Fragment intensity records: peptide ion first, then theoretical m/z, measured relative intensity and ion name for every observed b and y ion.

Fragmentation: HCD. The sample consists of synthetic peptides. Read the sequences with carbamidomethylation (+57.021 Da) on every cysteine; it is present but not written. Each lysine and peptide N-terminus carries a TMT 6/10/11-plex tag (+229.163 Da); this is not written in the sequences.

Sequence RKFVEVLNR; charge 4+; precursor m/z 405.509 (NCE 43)
175.12,"100" <y1>
193.64,"9" <b1^2>
248.51,"4" <b2^3>
289.16,"32" <y2>
297.54,"10" <b3^3>
330.56,"10" <b4^3>
373.57,"41" <b5^3>
386.27,"18" <b1>
402.25,"65" <y3>
445.80,"12" <b3^2>
482.31,"7" <b8^3>
495.34,"10" <b4^2>
501.31,"58" <y4>
559.86,"37" <b5^2>
630.36,"36" <y5>
729.43,"16" <y6>
876.49,"9" <y7>

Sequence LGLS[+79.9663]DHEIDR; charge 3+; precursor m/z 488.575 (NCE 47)
175.12,"100" <y1>
290.15,"13" <y2>
335.17,"8" <y5^2>
343.25,"29" <b1>
400.28,"39" <b2>
403.23,"33" <y3>
513.36,"6" <b3>
532.27,"28" <y4>
669.33,"7" <y5>

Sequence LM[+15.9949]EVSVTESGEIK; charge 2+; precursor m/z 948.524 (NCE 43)
343.25,"84" <b1>
376.28,"100" <y1>
489.36,"44" <y2>
490.29,"9" <b2>
618.40,"7" <y3>
619.33,"14" <b3>
675.42,"20" <y4>
718.40,"6" <b4>
762.46,"19" <y5>
805.43,"6" <b5>
891.50,"11" <y6>
904.50,"2" <b6>
992.55,"11" <y7>
1091.61,"3" <y8>
1178.65,"6" <y9>
1277.71,"3" <y10>
1406.76,"1" <y11>

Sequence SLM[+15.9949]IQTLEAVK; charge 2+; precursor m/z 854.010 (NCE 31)
317.20,"31" <b1>
376.28,"100" <y1>
430.29,"38" <b2>
475.34,"34" <y2>
546.38,"63" <y3>
577.32,"34" <b3>
675.42,"36" <y4>
690.41,"24" <b4>
788.51,"30" <y5>
818.46,"31" <b5>
889.56,"48" <y6>
919.51,"17" <b6>
1017.61,"48" <y7>
1032.60,"13" <b7>
1130.70,"29" <y8>
1161.64,"22" <b8>
1232.68,"22" <b9>
1277.73,"13" <y9>
1331.74,"24" <b10>
1390.82,"6" <y10>

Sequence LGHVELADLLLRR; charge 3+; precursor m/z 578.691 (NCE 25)
175.12,"62" <y1>
222.66,"2" <y3^2>
269.17,"24" <b3^2>
318.71,"16" <b4^2>
331.22,"3" <y2>
335.74,"100" <y5^2>
343.25,"15" <b1>
383.23,"56" <b5^2>
393.25,"4" <y6^2>
400.28,"8" <b2>
428.77,"3" <y7^2>
439.77,"22" <b6^2>
444.30,"6" <y3>
475.29,"10" <b7^2>
485.31,"25" <y8^2>
532.80,"36" <b8^2>
537.33,"32" <b3>
549.84,"3" <y9^2>
557.39,"12" <y4>
589.34,"4" <b9^2>

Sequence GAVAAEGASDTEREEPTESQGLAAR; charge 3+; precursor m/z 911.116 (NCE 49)
175.12,"66" <y1>
246.16,"12" <y2>
287.19,"59" <b1>
317.19,"11" <y3>
358.23,"100" <b2>
457.30,"84" <b3>
487.30,"11" <y5>
528.33,"91" <b4>
599.37,"50" <b5>
615.36,"6" <y6>
702.39,"23" <y7>
722.87,"2" <b13^2>
728.41,"25" <b6>
785.44,"28" <b7>
831.43,"7" <y8>
837.41,"3" <y15^2>
851.91,"3" <b15^2>
856.47,"10" <b8>
932.48,"7" <y9>
943.50,"4" <b9>
1015.48,"2" <b18^2>
1029.53,"33" <y10>
1058.53,"9" <b10>
1158.57,"6" <y11>
1159.58,"6" <b11>
1287.62,"7" <y12>
1288.62,"4" <b12>

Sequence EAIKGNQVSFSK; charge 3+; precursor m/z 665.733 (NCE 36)
359.21,"38" <b1>
376.28,"28" <y1>
430.25,"32" <b2>
450.80,"20" <b4^2>
463.31,"46" <y2>
479.31,"11" <b5^2>
536.33,"39" <b6^2>
543.33,"24" <b3>
600.36,"95" <b7^2>
610.38,"33" <y3>
649.90,"49" <b8^2>
693.41,"29" <b9^2>
697.41,"100" <y4>
726.93,"18" <y9^2>
766.95,"9" <b10^2>
783.47,"10" <y10^2>
796.48,"34" <y5>
810.46,"14" <b11^2>
818.99,"26" <y11^2>
900.59,"5" <b4>
924.54,"11" <y6>
957.61,"2" <b5>
1038.58,"5" <y7>
1071.66,"6" <b6>
1095.60,"22" <y8>
1199.71,"6" <b7>
1298.78,"6" <b8>
1385.82,"2" <b9>
1452.86,"1" <y9>
1532.88,"1" <b10>
1619.92,"1" <b11>

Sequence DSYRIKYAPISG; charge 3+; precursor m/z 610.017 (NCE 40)
163.07,"100" <y2>
276.16,"13" <y3>
345.20,"83" <b1>
373.21,"64" <y4>
376.20,"40" <b4^2>
432.23,"38" <b2>
444.25,"6" <y5>
595.29,"36" <b3>
611.37,"23" <b6^2>
692.90,"55" <b7^2>
728.42,"66" <b8^2>
742.43,"91" <y11^2>
776.95,"28" <b9^2>
864.48,"11" <b5>

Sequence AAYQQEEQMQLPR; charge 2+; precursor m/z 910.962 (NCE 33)
175.12,"29" <y1>
272.17,"57" <y2>
301.21,"86" <b1>
372.24,"100" <b2>
385.26,"14" <y3>
535.31,"57" <b3>
663.37,"57" <b4>
772.41,"43" <y6>
791.42,"43" <b5>
901.46,"43" <y7>
920.47,"43" <b6>
1030.50,"29" <y8>
1049.51,"43" <b7>
1158.56,"29" <y9>
1177.57,"29" <b8>
1286.62,"29" <y10>
1308.61,"14" <b9>
1436.67,"14" <b10>
1449.68,"29" <y11>
1520.72,"29" <y12>

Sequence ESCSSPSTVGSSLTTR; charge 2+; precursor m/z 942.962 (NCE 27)
175.12,"51" <y1>
276.17,"13" <y2>
359.21,"100" <b1>
377.21,"12" <y3>
446.24,"37" <b2>
490.30,"5" <y4>
577.33,"9" <y5>
606.28,"32" <b3>
664.36,"7" <y6>
693.31,"37" <b4>
721.38,"42" <y7>
780.34,"94" <b5>
820.45,"14" <y8>
1008.53,"7" <y10>
1065.47,"13" <b8>
1105.58,"59" <y11>
1192.62,"15" <y12>
1279.65,"11" <y13>
1439.68,"10" <y14>
1526.71,"19" <y15>

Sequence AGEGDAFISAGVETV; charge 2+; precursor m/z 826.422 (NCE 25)
118.09,"11" <y1>
219.13,"26" <y2>
348.18,"24" <y3>
575.30,"17" <y6>
659.32,"11" <b5>
662.34,"25" <y7>
730.36,"17" <b6>
877.43,"57" <b7>
990.51,"100" <b8>
1077.54,"30" <b9>
1148.58,"45" <b10>
1205.60,"36" <b11>
1304.67,"39" <b12>
1433.71,"11" <b13>

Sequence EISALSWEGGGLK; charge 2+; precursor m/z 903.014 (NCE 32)
359.21,"100" <b1>
376.28,"69" <y1>
472.30,"58" <b2>
489.36,"14" <y2>
546.38,"19" <y3>
559.33,"48" <b3>
603.40,"21" <y4>
630.37,"69" <b4>
660.42,"79" <y5>
743.45,"62" <b5>
789.47,"38" <y6>
830.48,"39" <b6>
975.55,"27" <y7>
1016.56,"7" <b7>
1062.58,"46" <y8>
1145.60,"19" <b8>
1175.66,"17" <y9>
1202.63,"4" <b9>
1246.70,"10" <y10>
1259.65,"4" <b10>
1316.67,"7" <b11>
1333.73,"22" <y11>
1429.75,"6" <b12>
1446.82,"11" <y12>